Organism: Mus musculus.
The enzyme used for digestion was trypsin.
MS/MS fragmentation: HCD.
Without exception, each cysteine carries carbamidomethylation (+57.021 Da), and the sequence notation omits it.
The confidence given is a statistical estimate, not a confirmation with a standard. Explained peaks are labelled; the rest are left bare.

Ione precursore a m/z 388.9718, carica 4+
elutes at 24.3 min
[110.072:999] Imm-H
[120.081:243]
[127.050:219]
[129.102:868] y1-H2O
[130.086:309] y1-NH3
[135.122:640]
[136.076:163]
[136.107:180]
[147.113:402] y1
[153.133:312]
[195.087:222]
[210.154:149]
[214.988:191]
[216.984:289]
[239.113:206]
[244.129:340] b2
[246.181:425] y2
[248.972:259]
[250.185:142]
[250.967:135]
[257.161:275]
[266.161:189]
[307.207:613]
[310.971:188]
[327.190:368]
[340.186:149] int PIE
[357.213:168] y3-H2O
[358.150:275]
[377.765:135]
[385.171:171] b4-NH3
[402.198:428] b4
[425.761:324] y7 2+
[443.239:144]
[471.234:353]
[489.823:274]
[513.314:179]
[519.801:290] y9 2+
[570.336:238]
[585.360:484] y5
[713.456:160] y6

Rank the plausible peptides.
- KDSALSTHKPIEVK (confidence 99%)

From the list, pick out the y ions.
y1, y2, y5, y6, y7 and y9.